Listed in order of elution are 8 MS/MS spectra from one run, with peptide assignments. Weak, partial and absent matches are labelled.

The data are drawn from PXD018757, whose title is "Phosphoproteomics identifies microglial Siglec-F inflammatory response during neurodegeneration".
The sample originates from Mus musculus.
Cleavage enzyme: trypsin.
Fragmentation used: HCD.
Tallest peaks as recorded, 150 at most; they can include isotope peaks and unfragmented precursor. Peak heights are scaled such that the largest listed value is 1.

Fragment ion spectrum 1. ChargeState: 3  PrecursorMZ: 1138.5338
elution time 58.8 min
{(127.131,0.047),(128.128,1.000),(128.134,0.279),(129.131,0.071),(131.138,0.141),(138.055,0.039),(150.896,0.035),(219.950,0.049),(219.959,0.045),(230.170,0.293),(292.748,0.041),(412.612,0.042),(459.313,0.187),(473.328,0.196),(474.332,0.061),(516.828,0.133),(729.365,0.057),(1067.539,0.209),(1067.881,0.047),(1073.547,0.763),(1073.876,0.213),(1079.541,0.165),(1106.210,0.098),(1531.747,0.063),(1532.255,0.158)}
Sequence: no peptide assigned

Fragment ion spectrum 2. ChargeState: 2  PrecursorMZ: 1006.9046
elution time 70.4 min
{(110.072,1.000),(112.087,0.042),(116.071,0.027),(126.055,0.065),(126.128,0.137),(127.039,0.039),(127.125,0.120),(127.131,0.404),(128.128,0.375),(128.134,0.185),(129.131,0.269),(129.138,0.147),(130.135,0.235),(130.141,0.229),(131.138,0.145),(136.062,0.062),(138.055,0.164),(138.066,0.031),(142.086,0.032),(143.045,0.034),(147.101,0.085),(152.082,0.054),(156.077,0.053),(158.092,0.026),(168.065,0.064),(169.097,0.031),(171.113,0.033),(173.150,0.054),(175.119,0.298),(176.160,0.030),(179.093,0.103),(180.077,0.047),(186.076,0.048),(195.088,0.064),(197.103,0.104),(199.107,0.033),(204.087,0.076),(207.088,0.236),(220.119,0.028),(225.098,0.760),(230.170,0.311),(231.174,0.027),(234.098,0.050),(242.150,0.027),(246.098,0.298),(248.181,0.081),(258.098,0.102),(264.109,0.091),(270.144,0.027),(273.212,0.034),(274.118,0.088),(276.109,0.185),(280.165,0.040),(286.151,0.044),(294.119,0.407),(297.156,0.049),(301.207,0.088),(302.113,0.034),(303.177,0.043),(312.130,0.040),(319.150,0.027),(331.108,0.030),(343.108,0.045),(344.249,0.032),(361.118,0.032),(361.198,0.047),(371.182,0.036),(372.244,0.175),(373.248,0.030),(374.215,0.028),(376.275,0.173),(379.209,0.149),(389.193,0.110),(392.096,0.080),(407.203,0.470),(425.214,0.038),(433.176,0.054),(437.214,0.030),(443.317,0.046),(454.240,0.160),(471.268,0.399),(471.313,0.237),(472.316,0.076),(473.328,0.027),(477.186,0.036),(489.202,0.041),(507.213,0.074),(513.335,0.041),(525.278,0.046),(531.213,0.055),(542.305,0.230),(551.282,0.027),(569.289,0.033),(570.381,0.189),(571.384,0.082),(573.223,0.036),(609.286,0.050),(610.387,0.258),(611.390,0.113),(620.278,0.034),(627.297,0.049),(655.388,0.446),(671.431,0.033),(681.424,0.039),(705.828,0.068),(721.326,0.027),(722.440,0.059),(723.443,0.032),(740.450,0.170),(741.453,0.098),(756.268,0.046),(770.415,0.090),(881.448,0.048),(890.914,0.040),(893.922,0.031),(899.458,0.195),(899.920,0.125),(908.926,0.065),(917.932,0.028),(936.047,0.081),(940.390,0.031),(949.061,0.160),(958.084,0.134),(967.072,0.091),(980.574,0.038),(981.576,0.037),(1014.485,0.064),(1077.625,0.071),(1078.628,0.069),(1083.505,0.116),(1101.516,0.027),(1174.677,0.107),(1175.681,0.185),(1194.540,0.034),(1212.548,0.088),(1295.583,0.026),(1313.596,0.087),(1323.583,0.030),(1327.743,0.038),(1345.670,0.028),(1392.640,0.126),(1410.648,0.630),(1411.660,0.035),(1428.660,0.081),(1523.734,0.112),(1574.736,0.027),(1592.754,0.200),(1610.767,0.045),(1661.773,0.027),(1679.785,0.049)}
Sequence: none found

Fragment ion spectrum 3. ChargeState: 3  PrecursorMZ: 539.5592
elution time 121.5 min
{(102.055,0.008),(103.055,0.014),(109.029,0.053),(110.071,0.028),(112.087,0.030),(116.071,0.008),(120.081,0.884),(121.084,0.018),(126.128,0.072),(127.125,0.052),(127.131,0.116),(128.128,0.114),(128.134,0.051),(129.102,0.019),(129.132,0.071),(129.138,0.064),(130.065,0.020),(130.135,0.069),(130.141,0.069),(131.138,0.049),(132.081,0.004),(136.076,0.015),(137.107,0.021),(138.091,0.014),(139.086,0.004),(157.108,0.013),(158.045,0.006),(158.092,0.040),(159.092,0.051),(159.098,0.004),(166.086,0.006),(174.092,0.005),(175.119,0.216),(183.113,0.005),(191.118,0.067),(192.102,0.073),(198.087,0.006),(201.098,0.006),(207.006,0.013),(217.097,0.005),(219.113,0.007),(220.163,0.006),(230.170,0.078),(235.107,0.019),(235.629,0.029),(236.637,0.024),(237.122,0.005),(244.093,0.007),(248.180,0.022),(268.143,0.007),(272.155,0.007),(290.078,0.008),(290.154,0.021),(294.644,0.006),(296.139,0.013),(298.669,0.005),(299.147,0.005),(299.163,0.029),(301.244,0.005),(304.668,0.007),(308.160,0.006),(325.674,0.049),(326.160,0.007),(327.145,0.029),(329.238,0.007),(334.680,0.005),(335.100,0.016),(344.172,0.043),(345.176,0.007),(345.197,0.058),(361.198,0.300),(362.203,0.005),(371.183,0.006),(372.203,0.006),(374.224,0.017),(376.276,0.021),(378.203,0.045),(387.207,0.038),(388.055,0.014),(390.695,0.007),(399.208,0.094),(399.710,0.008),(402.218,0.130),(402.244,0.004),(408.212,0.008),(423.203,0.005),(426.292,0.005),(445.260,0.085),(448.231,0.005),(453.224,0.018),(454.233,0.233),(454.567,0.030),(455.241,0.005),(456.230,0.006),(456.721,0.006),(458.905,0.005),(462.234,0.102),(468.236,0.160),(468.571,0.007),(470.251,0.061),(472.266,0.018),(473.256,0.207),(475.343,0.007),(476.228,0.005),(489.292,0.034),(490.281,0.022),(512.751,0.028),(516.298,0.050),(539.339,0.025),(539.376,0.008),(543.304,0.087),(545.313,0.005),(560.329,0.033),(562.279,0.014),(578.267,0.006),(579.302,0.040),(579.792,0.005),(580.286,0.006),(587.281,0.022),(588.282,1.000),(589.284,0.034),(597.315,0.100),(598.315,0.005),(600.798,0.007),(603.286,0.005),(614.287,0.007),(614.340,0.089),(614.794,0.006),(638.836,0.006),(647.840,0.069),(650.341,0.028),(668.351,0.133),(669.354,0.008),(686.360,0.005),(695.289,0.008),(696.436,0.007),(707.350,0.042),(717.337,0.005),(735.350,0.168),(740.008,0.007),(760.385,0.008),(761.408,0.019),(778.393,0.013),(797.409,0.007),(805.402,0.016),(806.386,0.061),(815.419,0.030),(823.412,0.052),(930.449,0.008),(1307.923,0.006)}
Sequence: none found

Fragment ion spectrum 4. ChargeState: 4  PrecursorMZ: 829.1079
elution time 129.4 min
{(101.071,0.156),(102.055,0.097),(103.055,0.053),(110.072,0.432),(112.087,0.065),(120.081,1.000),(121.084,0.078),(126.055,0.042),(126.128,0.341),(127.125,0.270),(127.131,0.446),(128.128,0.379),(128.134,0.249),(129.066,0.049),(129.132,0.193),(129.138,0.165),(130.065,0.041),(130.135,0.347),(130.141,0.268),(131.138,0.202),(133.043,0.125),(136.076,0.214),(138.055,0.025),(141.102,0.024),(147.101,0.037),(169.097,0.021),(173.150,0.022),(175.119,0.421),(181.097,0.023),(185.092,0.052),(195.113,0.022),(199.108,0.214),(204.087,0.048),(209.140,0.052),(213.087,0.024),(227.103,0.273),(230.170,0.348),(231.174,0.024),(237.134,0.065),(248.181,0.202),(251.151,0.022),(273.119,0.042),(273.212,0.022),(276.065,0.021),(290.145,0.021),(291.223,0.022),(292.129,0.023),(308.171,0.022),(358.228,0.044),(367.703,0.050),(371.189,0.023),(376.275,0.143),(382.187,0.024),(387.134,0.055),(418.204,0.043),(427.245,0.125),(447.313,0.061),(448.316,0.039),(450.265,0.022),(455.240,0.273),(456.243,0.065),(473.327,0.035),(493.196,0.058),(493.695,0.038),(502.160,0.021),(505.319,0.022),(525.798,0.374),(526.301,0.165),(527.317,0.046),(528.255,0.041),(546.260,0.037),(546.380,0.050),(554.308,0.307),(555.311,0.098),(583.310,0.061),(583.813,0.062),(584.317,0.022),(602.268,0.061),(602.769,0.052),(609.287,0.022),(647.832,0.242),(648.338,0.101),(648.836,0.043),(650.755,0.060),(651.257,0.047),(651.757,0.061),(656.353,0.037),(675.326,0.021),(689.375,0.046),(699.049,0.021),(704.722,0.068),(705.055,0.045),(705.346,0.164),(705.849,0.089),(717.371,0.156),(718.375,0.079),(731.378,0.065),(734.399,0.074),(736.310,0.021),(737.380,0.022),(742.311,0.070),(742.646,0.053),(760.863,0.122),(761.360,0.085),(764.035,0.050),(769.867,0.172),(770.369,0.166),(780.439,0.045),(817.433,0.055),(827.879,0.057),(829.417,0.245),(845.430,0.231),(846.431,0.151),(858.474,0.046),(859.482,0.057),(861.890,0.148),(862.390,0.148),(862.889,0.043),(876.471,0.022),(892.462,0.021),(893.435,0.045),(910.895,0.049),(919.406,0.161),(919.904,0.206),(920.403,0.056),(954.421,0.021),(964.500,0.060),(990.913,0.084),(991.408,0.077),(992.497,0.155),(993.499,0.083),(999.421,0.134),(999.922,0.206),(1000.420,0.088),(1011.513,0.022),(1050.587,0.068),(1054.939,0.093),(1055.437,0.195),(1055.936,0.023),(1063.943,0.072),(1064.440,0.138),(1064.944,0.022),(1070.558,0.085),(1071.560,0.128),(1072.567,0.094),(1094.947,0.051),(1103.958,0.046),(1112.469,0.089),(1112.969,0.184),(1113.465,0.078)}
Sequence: no peptide assigned

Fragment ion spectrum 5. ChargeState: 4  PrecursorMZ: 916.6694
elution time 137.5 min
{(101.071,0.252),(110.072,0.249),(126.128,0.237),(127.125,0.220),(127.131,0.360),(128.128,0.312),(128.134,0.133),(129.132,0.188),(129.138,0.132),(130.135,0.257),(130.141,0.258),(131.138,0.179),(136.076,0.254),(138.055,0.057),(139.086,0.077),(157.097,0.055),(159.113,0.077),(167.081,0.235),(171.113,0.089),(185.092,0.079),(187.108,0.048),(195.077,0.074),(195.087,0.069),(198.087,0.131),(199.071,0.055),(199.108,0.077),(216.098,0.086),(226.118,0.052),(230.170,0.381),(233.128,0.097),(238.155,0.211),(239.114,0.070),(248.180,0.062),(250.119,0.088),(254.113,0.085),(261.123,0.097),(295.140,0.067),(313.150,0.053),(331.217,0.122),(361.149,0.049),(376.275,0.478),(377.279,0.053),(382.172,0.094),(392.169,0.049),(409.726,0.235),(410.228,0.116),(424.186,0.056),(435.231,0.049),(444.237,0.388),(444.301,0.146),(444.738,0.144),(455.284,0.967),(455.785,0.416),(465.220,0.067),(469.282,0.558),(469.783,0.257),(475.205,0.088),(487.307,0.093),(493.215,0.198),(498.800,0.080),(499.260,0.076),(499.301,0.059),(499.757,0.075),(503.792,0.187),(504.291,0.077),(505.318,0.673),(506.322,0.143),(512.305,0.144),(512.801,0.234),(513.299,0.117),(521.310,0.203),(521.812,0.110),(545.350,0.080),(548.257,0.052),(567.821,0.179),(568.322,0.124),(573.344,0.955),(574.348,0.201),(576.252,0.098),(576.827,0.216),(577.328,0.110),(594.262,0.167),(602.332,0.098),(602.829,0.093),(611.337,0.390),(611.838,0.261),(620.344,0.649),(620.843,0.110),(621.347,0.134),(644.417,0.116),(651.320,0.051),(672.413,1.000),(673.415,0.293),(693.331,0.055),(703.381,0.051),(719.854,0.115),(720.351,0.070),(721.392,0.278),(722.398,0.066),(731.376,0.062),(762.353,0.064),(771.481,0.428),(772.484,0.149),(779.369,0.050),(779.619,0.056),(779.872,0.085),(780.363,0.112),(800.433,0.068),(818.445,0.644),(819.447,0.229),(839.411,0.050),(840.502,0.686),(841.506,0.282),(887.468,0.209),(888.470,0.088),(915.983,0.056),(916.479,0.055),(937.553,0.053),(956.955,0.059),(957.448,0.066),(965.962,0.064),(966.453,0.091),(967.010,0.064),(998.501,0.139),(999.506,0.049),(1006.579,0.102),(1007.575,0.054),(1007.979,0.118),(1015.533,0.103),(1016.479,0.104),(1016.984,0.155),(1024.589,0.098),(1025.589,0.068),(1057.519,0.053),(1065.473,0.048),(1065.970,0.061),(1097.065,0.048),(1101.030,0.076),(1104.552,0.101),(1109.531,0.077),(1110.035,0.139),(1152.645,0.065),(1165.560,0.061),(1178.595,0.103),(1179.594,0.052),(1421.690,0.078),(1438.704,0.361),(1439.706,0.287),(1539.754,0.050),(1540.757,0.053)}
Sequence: no reliable match

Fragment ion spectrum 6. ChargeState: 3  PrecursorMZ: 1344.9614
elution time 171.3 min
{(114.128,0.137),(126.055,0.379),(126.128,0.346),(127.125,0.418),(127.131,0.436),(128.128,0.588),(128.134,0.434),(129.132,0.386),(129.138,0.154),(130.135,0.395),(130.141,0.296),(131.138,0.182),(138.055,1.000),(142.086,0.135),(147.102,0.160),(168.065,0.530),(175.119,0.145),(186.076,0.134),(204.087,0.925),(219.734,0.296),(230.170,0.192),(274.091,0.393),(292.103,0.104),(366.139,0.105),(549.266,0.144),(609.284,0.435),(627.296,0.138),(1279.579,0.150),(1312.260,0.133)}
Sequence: not identified

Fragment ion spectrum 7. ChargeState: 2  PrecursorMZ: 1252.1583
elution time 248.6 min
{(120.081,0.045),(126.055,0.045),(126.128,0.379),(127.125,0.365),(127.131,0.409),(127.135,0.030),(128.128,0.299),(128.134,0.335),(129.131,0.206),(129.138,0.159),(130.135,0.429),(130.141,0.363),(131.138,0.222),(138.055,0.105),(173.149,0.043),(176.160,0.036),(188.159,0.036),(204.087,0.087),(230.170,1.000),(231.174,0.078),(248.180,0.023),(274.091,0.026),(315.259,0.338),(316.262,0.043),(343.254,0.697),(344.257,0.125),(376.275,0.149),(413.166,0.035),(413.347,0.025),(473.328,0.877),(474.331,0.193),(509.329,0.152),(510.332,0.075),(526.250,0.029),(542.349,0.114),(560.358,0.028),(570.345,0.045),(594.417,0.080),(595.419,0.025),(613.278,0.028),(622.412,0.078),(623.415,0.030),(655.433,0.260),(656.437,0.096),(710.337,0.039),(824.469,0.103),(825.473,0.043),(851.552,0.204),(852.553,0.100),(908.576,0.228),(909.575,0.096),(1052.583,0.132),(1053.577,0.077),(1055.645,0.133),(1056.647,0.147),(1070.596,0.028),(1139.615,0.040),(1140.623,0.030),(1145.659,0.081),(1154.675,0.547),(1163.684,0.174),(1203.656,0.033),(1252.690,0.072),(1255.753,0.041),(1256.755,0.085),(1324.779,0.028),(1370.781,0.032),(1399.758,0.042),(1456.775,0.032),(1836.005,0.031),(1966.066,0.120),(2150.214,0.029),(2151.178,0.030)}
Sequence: [TMT6plex]-IRWTHLS[Phospho]TEMELHSPK[TMT6plex] (prob. 30%) or [TMT6plex]-IRWT[Phospho]HLSTEMELHSPK[TMT6plex] (prob. 20%) or [TMT6plex]-IRWTHLST[Phospho]EMELHSPK[TMT6plex] (prob. 10%)
Labelled peaks for the first candidate:
mz,ion
376.275,y1
473.328,y2
560.358,y3
343.254,b1
542.349,y3-H2O
1052.583,y7-H2O
315.259,a1
230.170,tag ion
126.128,reporter
127.125,reporter
127.131,reporter
127.135,reporter
128.128,reporter
128.134,reporter
129.131,reporter
129.138,reporter
130.135,reporter
130.141,reporter
131.138,reporter
231.174,tag ion 13C
316.262,a1 13C
344.257,b1 13C
474.331,y2 13C
1053.577,y7-H2O 13C

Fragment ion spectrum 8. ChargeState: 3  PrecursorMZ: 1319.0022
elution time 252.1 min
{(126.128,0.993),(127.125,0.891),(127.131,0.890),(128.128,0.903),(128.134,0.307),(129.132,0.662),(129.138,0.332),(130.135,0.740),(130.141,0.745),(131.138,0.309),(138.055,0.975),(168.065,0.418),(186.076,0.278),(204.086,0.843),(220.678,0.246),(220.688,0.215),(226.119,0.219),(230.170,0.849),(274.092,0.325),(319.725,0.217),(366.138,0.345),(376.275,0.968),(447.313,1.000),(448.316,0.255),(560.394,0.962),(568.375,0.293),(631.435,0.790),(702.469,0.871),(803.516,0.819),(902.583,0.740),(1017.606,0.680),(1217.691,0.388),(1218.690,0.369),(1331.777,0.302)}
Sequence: no peptide assigned